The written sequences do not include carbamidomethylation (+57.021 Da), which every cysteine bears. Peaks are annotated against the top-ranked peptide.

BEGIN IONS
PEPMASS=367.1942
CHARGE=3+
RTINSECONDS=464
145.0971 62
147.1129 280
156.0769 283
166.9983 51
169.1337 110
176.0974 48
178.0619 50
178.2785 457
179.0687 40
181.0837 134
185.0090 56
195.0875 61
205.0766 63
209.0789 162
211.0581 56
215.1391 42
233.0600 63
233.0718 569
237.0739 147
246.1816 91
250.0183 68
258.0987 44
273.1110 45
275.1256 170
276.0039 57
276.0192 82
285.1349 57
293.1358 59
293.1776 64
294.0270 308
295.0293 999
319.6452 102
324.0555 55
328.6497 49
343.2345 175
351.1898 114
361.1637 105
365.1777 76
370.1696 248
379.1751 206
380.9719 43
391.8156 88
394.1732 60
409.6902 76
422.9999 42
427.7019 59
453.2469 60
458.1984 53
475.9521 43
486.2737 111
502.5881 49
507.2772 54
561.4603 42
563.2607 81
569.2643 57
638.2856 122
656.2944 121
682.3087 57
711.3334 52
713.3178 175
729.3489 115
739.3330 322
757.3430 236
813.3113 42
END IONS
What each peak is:
b7-18 739.3330
y1 147.1129
b7-18(2+) 370.1696
b7 757.3430
b7(2+) 379.1751
y3 343.2345
b6-18 638.2856
b6 656.2944
a7 729.3489
b3 351.1898
b6-18(2+) 319.6452
y2 246.1816
b2 195.0875
y8(2+) 453.2469
b8(2+) 427.7019
b5 569.2643
b5(2+) 285.1349
b6(2+) 328.6497
b3(2+) 176.0974
Candidate sequences:
- GHRMSSTPVK	0.99
PTMs: none; Precursor mass error: +0.3 ppm; Intensity explained: 31%; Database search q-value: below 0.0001

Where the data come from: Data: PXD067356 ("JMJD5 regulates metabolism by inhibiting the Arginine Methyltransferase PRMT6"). Species listed for the study: Homo sapiens and Mus musculus. Recorded for this sample: genotype: JMJD5 wild type. The sample was digested using trypsin. These are HCD spectra acquired on Orbitrap Fusion Lumos.